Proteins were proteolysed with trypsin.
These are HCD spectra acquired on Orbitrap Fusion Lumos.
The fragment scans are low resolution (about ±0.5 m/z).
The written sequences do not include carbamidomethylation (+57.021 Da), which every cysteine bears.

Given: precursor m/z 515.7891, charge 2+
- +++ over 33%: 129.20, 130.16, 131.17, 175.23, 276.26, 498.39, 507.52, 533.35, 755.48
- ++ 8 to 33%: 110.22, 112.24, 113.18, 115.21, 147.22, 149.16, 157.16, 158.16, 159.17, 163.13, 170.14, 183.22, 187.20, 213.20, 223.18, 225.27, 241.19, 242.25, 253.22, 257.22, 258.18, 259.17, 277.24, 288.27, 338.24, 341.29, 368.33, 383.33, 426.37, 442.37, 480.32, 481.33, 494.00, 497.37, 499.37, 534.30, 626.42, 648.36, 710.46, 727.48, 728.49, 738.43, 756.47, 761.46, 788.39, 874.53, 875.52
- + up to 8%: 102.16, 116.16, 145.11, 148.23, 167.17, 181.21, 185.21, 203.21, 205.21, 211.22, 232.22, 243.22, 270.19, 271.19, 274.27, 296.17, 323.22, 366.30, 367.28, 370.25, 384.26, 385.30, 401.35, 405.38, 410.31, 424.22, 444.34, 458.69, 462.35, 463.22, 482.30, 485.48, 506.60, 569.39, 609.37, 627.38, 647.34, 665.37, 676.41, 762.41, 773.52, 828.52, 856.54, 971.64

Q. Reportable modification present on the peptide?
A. No, there is none to report.

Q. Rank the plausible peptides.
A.
1) RLLDAGETR: near certain, 99%

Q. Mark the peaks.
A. 175.23 is y1, 276.26 is y2, 405.38 is y3, 462.35 is y4, 533.35 is y5, 648.36 is y6, 761.46 is y7, 874.53 is y8, 270.19 is b2, 383.33 is b3, 498.39 is b4, 569.39 is b5, 626.42 is b6, 755.48 is b7, 157.16 is y1-H2O, 158.16 is y1-NH3, 259.17 is y2-NH3, 444.34 is y4-H2O, 253.22 is b2-NH3, 366.30 is b3-NH3, 480.32 is b4-H2O, 481.33 is b4-NH3, 609.37 is b6-NH3, 738.43 is b7-NH3, 129.20 is a1, 242.25 is a2, 727.48 is a7, 828.52 is a8, 482.30 is b4-NH3 iso1, 499.37 is b4 iso1, 534.30 is y5 iso1, 627.38 is b6 iso1, 756.47 is b7 iso1, 762.41 is y7 iso1, 875.52 is y8 iso1